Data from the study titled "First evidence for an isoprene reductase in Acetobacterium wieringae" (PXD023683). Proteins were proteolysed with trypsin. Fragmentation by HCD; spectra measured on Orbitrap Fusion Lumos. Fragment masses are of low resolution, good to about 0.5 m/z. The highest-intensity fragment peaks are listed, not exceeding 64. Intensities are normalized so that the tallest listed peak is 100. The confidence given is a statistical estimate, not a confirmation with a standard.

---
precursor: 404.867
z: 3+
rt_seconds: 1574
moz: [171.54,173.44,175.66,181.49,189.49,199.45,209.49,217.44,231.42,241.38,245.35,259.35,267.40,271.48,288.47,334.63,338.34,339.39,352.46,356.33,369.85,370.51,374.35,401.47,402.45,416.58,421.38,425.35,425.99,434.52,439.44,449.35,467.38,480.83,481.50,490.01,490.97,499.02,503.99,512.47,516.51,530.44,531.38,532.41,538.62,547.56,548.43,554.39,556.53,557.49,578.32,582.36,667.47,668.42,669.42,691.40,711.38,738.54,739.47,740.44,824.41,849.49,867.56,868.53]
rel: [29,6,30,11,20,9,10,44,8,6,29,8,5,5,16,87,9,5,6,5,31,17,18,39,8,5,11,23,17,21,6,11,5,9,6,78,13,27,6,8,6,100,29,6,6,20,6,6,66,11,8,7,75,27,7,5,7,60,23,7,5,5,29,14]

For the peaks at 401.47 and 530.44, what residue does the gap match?
The spacing comes out at 128.97. That corresponds to glutamate (E), residue mass 129.04.

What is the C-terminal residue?
Arginine (R).

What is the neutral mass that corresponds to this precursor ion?
1211.579 Da, calculated as (m/z − 1.00728) × 3.

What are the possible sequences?
TDEEAHELLR (0.99)

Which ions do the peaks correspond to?
y(5)^2+ 334.63
y(6)^2+ 369.85
y(3) 401.47
y(3) iso1 402.45
y(7)-H2O^2+ 425.35
y(7)^2+ 434.52
y(8)-H2O^2+ 490.01
y(8)^2+ 499.02
y(4)-H2O 512.47
y(4) 530.44
y(4) iso1 531.38
y(9)-H2O^2+ 547.56
y(9)^2+ 556.53
y(5) 667.47
y(5) iso1 668.42
y(6) 738.54
y(6) iso1 739.47
y(7) 867.56
y(7) iso1 868.53

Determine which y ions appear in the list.
y3, y4, y5, y6, y7, y8 and y9.